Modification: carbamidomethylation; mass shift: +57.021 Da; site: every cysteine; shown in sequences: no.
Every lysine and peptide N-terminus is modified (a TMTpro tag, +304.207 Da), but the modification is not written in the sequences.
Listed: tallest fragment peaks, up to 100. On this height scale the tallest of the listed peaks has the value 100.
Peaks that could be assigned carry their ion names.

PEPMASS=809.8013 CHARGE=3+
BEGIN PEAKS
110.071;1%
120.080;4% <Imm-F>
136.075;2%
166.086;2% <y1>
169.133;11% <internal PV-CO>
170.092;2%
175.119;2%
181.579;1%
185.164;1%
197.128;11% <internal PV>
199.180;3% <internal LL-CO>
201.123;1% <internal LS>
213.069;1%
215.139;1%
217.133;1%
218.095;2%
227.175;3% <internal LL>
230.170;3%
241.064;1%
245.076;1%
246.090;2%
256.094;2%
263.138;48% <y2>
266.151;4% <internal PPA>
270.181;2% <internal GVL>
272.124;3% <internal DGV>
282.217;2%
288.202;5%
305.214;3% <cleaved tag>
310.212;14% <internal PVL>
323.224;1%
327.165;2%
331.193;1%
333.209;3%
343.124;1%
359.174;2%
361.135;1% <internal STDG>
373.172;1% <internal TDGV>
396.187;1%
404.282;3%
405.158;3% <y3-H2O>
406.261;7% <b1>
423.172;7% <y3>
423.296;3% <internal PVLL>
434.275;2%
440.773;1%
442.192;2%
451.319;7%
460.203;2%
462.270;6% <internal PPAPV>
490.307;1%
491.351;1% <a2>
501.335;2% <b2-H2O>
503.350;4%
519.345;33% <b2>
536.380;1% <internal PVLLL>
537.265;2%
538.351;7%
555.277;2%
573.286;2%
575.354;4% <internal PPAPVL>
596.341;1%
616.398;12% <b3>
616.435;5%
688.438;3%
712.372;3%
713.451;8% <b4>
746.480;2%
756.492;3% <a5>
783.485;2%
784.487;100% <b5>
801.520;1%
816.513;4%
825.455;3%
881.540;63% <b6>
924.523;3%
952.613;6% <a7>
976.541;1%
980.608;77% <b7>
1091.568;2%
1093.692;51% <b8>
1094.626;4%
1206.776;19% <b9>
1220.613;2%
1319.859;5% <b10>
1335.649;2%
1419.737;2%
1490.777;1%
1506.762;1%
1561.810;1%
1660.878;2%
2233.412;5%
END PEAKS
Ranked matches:
#1 TLPPAPVLLLLSTDGVLCPF [almost certain, 99%]
Modifications: only the fixed ones; Formula: C108[13C]7H188N22[15N]2O30S; Precursor error: +0.1 ppm; Matched intensity: 80%; Backbone bonds with an ion: 13 of 19; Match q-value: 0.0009; Species: Mus musculus; Observed mass: 2426.382 Da; Termini: one end was not made by the enzyme; Residues whose order the peaks leave open: L11-L17

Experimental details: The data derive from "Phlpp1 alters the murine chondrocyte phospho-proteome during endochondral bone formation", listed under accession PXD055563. Species: Mus musculus. Experimental condition: material: chondrocytes; extract: total protein (unenriched); fraction: 01. Digest: trypsin. Instrument: Orbitrap Fusion Lumos.